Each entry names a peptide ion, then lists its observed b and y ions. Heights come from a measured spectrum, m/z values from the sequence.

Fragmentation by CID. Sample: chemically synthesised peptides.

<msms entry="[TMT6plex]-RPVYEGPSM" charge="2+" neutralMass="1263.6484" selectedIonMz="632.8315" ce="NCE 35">
<peakList>
  <p mz="237.090" abundance="4" annotation="y2"/>
  <p mz="334.143" abundance="12" annotation="y3"/>
  <p mz="373.232" abundance="12" annotation="b4^2+"/>
  <p mz="386.271" abundance="20" annotation="b1"/>
  <p mz="391.165" abundance="8" annotation="y4"/>
  <p mz="437.753" abundance="100" annotation="b5^2+"/>
  <p mz="466.264" abundance="20" annotation="b6^2+"/>
  <p mz="483.324" abundance="2" annotation="b2"/>
  <p mz="514.790" abundance="36" annotation="b7^2+"/>
  <p mz="520.207" abundance="3" annotation="y5"/>
  <p mz="558.306" abundance="70" annotation="b8^2+"/>
  <p mz="582.393" abundance="13" annotation="b3"/>
  <p mz="683.271" abundance="6" annotation="y6"/>
  <p mz="745.456" abundance="12" annotation="b4"/>
  <p mz="874.498" abundance="31" annotation="b5"/>
  <p mz="879.392" abundance="14" annotation="y8"/>
  <p mz="931.520" abundance="23" annotation="b6"/>
  <p mz="1115.605" abundance="4" annotation="b8"/>
</peakList>
</msms>

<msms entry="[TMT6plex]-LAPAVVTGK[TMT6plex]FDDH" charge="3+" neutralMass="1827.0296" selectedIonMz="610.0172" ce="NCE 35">
<peakList>
  <p mz="267.103" abundance="2" annotation="y4^2+"/>
  <p mz="271.104" abundance="14" annotation="y2"/>
  <p mz="343.254" abundance="3" annotation="b1"/>
  <p mz="386.131" abundance="10" annotation="y3"/>
  <p mz="414.291" abundance="8" annotation="b2"/>
  <p mz="445.732" abundance="2" annotation="y5^2+"/>
  <p mz="474.243" abundance="12" annotation="y6^2+"/>
  <p mz="511.344" abundance="6" annotation="b3"/>
  <p mz="524.767" abundance="27" annotation="y7^2+"/>
  <p mz="533.199" abundance="14" annotation="y4"/>
  <p mz="574.301" abundance="39" annotation="y8^2+"/>
  <p mz="582.381" abundance="100" annotation="b4"/>
  <p mz="623.835" abundance="3" annotation="y9^2+"/>
  <p mz="648.426" abundance="35" annotation="b9^2+"/>
  <p mz="659.354" abundance="1" annotation="y10^2+"/>
  <p mz="681.450" abundance="36" annotation="b5"/>
  <p mz="707.880" abundance="11" annotation="y11^2+"/>
  <p mz="721.960" abundance="14" annotation="b10^2+"/>
  <p mz="743.399" abundance="4" annotation="y12^2+"/>
  <p mz="779.474" abundance="90" annotation="b11^2+"/>
  <p mz="780.518" abundance="29" annotation="b6"/>
  <p mz="836.987" abundance="80" annotation="b12^2+"/>
  <p mz="881.566" abundance="4" annotation="b7"/>
  <p mz="890.457" abundance="2" annotation="y5"/>
  <p mz="947.478" abundance="12" annotation="y6"/>
  <p mz="1048.526" abundance="12" annotation="y7"/>
</peakList>
</msms>

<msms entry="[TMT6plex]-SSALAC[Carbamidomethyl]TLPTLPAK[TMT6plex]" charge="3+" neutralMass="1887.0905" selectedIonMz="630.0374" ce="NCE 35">
<peakList>
  <p mz="272.686" abundance="5" annotation="y3^2+"/>
  <p mz="329.228" abundance="4" annotation="y4^2+"/>
  <p mz="376.276" abundance="4" annotation="y1"/>
  <p mz="428.279" abundance="31" annotation="y6^2+"/>
  <p mz="447.313" abundance="4" annotation="y2"/>
  <p mz="475.271" abundance="1" annotation="b3"/>
  <p mz="544.366" abundance="100" annotation="y3"/>
  <p mz="588.355" abundance="2" annotation="b4"/>
  <p mz="615.360" abundance="5" annotation="y9^2+"/>
  <p mz="650.878" abundance="4" annotation="y10^2+"/>
  <p mz="657.450" abundance="2" annotation="y4"/>
  <p mz="659.393" abundance="2" annotation="b5"/>
  <p mz="758.497" abundance="1" annotation="y5"/>
  <p mz="819.423" abundance="1" annotation="b6"/>
  <p mz="855.550" abundance="37" annotation="y6"/>
  <p mz="920.471" abundance="4" annotation="b7"/>
  <p mz="1033.555" abundance="29" annotation="b8"/>
</peakList>
</msms>

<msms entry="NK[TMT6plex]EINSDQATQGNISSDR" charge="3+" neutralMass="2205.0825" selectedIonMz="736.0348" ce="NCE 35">
<peakList>
  <p mz="290.146" abundance="2" annotation="y2"/>
  <p mz="301.179" abundance="2" annotation="b3^2+"/>
  <p mz="357.721" abundance="1" annotation="b4^2+"/>
  <p mz="377.178" abundance="11" annotation="y3"/>
  <p mz="414.742" abundance="4" annotation="b5^2+"/>
  <p mz="438.712" abundance="3" annotation="y8^2+"/>
  <p mz="464.210" abundance="70" annotation="y4"/>
  <p mz="472.308" abundance="10" annotation="b2"/>
  <p mz="489.236" abundance="9" annotation="y9^2+"/>
  <p mz="515.772" abundance="16" annotation="b7^2+"/>
  <p mz="524.755" abundance="4" annotation="y10^2+"/>
  <p mz="577.294" abundance="16" annotation="y5"/>
  <p mz="579.801" abundance="37" annotation="b8^2+"/>
  <p mz="588.784" abundance="6" annotation="y11^2+"/>
  <p mz="601.351" abundance="17" annotation="b3"/>
  <p mz="615.320" abundance="49" annotation="b9^2+"/>
  <p mz="646.297" abundance="11" annotation="y12^2+"/>
  <p mz="665.844" abundance="40" annotation="b10^2+"/>
  <p mz="689.813" abundance="10" annotation="y13^2+"/>
  <p mz="691.337" abundance="26" annotation="y6"/>
  <p mz="714.435" abundance="34" annotation="b4"/>
  <p mz="729.873" abundance="3" annotation="b11^2+"/>
  <p mz="748.358" abundance="77" annotation="y7"/>
  <p mz="758.384" abundance="13" annotation="b12^2+"/>
  <p mz="803.377" abundance="5" annotation="y15^2+"/>
  <p mz="815.405" abundance="20" annotation="b13^2+"/>
  <p mz="828.478" abundance="10" annotation="b5"/>
  <p mz="871.947" abundance="100" annotation="b14^2+"/>
  <p mz="876.417" abundance="23" annotation="y8"/>
  <p mz="915.510" abundance="33" annotation="b6"/>
  <p mz="958.979" abundance="6" annotation="b16^2+"/>
  <p mz="977.465" abundance="36" annotation="y9"/>
  <p mz="1016.493" abundance="7" annotation="b17^2+"/>
  <p mz="1030.537" abundance="14" annotation="b7"/>
  <p mz="1048.502" abundance="13" annotation="y10"/>
  <p mz="1158.595" abundance="7" annotation="b8"/>
  <p mz="1176.560" abundance="2" annotation="y11"/>
  <p mz="1229.632" abundance="5" annotation="b9"/>
  <p mz="1492.662" abundance="2" annotation="y14"/>
</peakList>
</msms>

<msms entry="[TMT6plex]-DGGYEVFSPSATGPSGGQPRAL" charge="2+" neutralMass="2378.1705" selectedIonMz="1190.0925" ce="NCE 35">
<peakList>
  <p mz="345.197" abundance="6" annotation="b1"/>
  <p mz="402.219" abundance="3" annotation="b2"/>
  <p mz="456.293" abundance="7" annotation="y4"/>
  <p mz="459.240" abundance="8" annotation="b3"/>
  <p mz="584.352" abundance="1" annotation="y5"/>
  <p mz="622.303" abundance="20" annotation="b4"/>
  <p mz="641.373" abundance="3" annotation="y6"/>
  <p mz="698.394" abundance="5" annotation="y7"/>
  <p mz="751.346" abundance="73" annotation="b5"/>
  <p mz="785.426" abundance="2" annotation="y8"/>
  <p mz="850.414" abundance="54" annotation="b6"/>
  <p mz="882.479" abundance="12" annotation="y9"/>
  <p mz="939.501" abundance="28" annotation="y10"/>
  <p mz="997.483" abundance="53" annotation="b7"/>
  <p mz="1040.548" abundance="23" annotation="y11"/>
  <p mz="1084.515" abundance="48" annotation="b8"/>
  <p mz="1089.027" abundance="14" annotation="b20^2+"/>
  <p mz="1111.585" abundance="14" annotation="y12"/>
  <p mz="1124.545" abundance="7" annotation="b21^2+"/>
  <p mz="1198.617" abundance="7" annotation="y13"/>
  <p mz="1268.600" abundance="7" annotation="b10"/>
  <p mz="1295.670" abundance="100" annotation="y14"/>
  <p mz="1339.637" abundance="10" annotation="b11"/>
  <p mz="1382.702" abundance="68" annotation="y15"/>
  <p mz="1440.684" abundance="10" annotation="b12"/>
  <p mz="1497.706" abundance="6" annotation="b13"/>
  <p mz="1529.771" abundance="57" annotation="y16"/>
  <p mz="1628.839" abundance="27" annotation="y17"/>
  <p mz="1681.791" abundance="2" annotation="b15"/>
  <p mz="1738.812" abundance="2" annotation="b16"/>
  <p mz="1757.882" abundance="10" annotation="y18"/>
  <p mz="1795.834" abundance="2" annotation="b17"/>
  <p mz="1920.945" abundance="3" annotation="y19"/>
  <p mz="1923.892" abundance="8" annotation="b18"/>
  <p mz="1977.966" abundance="2" annotation="y20"/>
</peakList>
</msms>

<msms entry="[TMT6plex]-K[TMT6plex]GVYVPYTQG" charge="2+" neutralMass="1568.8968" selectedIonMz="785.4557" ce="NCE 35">
<peakList>
  <p mz="305.146" abundance="5" annotation="y3"/>
  <p mz="468.209" abundance="1" annotation="y4"/>
  <p mz="503.328" abundance="31" annotation="b5^2+"/>
  <p mz="551.855" abundance="5" annotation="b6^2+"/>
  <p mz="565.262" abundance="40" annotation="y5"/>
  <p mz="587.428" abundance="4" annotation="b1"/>
  <p mz="633.387" abundance="25" annotation="b7^2+"/>
  <p mz="664.330" abundance="5" annotation="y6"/>
  <p mz="683.910" abundance="25" annotation="b8^2+"/>
  <p mz="743.518" abundance="9" annotation="b3"/>
  <p mz="747.940" abundance="36" annotation="b9^2+"/>
  <p mz="906.581" abundance="22" annotation="b4"/>
  <p mz="1005.650" abundance="100" annotation="b5"/>
  <p mz="1265.766" abundance="6" annotation="b7"/>
  <p mz="1366.813" abundance="5" annotation="b8"/>
</peakList>
</msms>

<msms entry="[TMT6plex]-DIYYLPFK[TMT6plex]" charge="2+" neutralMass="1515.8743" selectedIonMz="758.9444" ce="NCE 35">
<peakList>
  <p mz="345.197" abundance="22" annotation="b1"/>
  <p mz="376.276" abundance="23" annotation="y1"/>
  <p mz="458.281" abundance="19" annotation="b2"/>
  <p mz="523.344" abundance="3" annotation="y2"/>
  <p mz="620.397" abundance="100" annotation="y3"/>
  <p mz="621.345" abundance="56" annotation="b3"/>
  <p mz="733.481" abundance="31" annotation="y4"/>
  <p mz="784.408" abundance="46" annotation="b4"/>
  <p mz="896.544" abundance="22" annotation="y5"/>
  <p mz="897.492" abundance="67" annotation="b5"/>
  <p mz="994.545" abundance="1" annotation="b6"/>
  <p mz="1059.608" abundance="23" annotation="y6"/>
  <p mz="1141.613" abundance="9" annotation="b7"/>
  <p mz="1172.692" abundance="9" annotation="y7"/>
</peakList>
</msms>

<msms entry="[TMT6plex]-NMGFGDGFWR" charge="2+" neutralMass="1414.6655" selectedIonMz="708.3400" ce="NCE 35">
<peakList>
  <p mz="344.213" abundance="14" annotation="b1"/>
  <p mz="361.198" abundance="1" annotation="y2"/>
  <p mz="475.254" abundance="6" annotation="b2"/>
  <p mz="508.267" abundance="1" annotation="y3"/>
  <p mz="532.275" abundance="6" annotation="b3"/>
  <p mz="565.288" abundance="100" annotation="y4"/>
  <p mz="679.344" abundance="24" annotation="b4"/>
  <p mz="680.315" abundance="23" annotation="y5"/>
  <p mz="736.365" abundance="3" annotation="b5"/>
  <p mz="737.337" abundance="5" annotation="y6"/>
  <p mz="851.392" abundance="88" annotation="b6"/>
  <p mz="884.405" abundance="3" annotation="y7"/>
  <p mz="908.413" abundance="7" annotation="b7"/>
  <p mz="941.426" abundance="10" annotation="y8"/>
  <p mz="1055.482" abundance="15" annotation="b8"/>
  <p mz="1072.467" abundance="7" annotation="y9"/>
  <p mz="1241.561" abundance="5" annotation="b9"/>
</peakList>
</msms>

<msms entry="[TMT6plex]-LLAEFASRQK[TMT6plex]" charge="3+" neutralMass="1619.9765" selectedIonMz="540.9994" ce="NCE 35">
<peakList>
  <p mz="330.721" abundance="1" annotation="y3^2+"/>
  <p mz="343.254" abundance="14" annotation="b1"/>
  <p mz="374.237" abundance="2" annotation="y4^2+"/>
  <p mz="376.276" abundance="21" annotation="y1"/>
  <p mz="409.756" abundance="3" annotation="y5^2+"/>
  <p mz="456.338" abundance="13" annotation="b2"/>
  <p mz="483.290" abundance="100" annotation="y6^2+"/>
  <p mz="504.334" abundance="25" annotation="y2"/>
  <p mz="527.375" abundance="17" annotation="b3"/>
  <p mz="547.811" abundance="2" annotation="y7^2+"/>
  <p mz="559.332" abundance="21" annotation="b8^2+"/>
  <p mz="583.330" abundance="17" annotation="y8^2+"/>
  <p mz="623.361" abundance="6" annotation="b9^2+"/>
  <p mz="639.872" abundance="47" annotation="y9^2+"/>
  <p mz="656.418" abundance="71" annotation="b4"/>
  <p mz="747.467" abundance="4" annotation="y4"/>
  <p mz="803.486" abundance="15" annotation="b5"/>
  <p mz="818.505" abundance="1" annotation="y5"/>
  <p mz="874.524" abundance="8" annotation="b6"/>
  <p mz="961.556" abundance="3" annotation="b7"/>
</peakList>
</msms>

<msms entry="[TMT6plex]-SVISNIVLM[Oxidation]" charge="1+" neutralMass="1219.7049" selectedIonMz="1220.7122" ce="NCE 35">
<peakList>
  <p mz="416.271" abundance="4" annotation="b2"/>
  <p mz="529.355" abundance="9" annotation="b3"/>
  <p mz="616.387" abundance="6" annotation="b4"/>
  <p mz="730.430" abundance="24" annotation="b5"/>
  <p mz="843.514" abundance="60" annotation="b6"/>
  <p mz="942.582" abundance="89" annotation="b7"/>
  <p mz="1055.666" abundance="100" annotation="b8"/>
</peakList>
</msms>

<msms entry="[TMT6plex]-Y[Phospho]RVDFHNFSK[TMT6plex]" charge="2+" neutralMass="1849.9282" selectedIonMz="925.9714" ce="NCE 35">
<peakList>
  <p mz="376.276" abundance="20" annotation="y1"/>
  <p mz="463.308" abundance="8" annotation="y2"/>
  <p mz="473.200" abundance="4" annotation="b1"/>
  <p mz="504.777" abundance="2" annotation="y6^2+"/>
  <p mz="564.265" abundance="1" annotation="b6^2+"/>
  <p mz="610.376" abundance="12" annotation="y3"/>
  <p mz="621.287" abundance="2" annotation="b7^2+"/>
  <p mz="629.301" abundance="6" annotation="b2"/>
  <p mz="689.875" abundance="4" annotation="y9^2+"/>
  <p mz="694.821" abundance="3" annotation="b8^2+"/>
  <p mz="724.419" abundance="20" annotation="y4"/>
  <p mz="728.369" abundance="5" annotation="b3"/>
  <p mz="738.337" abundance="15" annotation="b9^2+"/>
  <p mz="843.396" abundance="100" annotation="b4"/>
  <p mz="861.478" abundance="57" annotation="y5"/>
  <p mz="990.465" abundance="25" annotation="b5"/>
  <p mz="1008.546" abundance="84" annotation="y6"/>
  <p mz="1123.573" abundance="10" annotation="y7"/>
  <p mz="1127.524" abundance="12" annotation="b6"/>
  <p mz="1222.642" abundance="6" annotation="y8"/>
  <p mz="1241.567" abundance="8" annotation="b7"/>
  <p mz="1378.743" abundance="5" annotation="y9"/>
  <p mz="1388.635" abundance="5" annotation="b8"/>
  <p mz="1475.667" abundance="5" annotation="b9"/>
</peakList>
</msms>